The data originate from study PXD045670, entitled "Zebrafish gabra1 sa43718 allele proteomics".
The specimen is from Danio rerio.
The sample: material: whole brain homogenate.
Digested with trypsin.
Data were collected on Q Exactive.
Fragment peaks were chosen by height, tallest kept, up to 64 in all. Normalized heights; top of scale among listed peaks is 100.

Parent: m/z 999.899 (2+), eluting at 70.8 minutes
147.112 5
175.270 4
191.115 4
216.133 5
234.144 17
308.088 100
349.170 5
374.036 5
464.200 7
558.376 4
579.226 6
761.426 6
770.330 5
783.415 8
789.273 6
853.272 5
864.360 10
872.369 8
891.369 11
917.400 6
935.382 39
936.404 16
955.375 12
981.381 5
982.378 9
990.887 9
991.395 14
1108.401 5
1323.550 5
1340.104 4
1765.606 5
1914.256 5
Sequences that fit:
#1 EDTDSQSKEDGVEDDDSK (99%)
PTMs: none | Formula: C76H119N21O42 | Matched intensity: 37% | Cleavages seen: 9 of 17 | From protein: Eukaryotic translation initiation factor 2 subunit 2 (eif2s2, Q6NY78) | Position in protein: 129-146 | Measured neutral mass: 1997.783 Da
Peak assignments: 147.112 = y1; 216.133 = y2-18; 234.144 = y2; 349.170 = y3; 464.200 = y4; 579.226 = y5; 864.360 = y8; 891.369 = b8; 935.382 = y17(2+); 990.887 = precursor-18(2+); 991.395 = precursor-17(2+); 1323.550 = y12